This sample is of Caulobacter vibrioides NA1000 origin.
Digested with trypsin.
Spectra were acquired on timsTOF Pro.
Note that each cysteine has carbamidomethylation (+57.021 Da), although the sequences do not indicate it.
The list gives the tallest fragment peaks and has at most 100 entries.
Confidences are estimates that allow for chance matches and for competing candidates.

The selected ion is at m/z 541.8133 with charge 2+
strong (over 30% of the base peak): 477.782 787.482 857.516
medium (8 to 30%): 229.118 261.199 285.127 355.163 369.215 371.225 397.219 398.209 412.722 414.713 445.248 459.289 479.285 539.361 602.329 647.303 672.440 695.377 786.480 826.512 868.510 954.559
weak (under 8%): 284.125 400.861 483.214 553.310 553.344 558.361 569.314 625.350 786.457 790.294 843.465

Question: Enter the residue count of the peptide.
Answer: Peptide length = 11 residues.

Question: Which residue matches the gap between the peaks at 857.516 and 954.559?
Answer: The match is proline (P): gap 97.043, residue mass 97.053.

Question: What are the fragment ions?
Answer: internal DL 229.118, internal PAD 284.125, internal APAD 355.163, y3-NH3 371.225, y4 459.289, y9 2+ 477.782, y5 558.361, b8 695.377, y7 786.480, y8 857.516, y9 954.559

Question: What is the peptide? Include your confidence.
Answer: GAPADLVAQLK
Probability correct: 99%
Also possible: n/a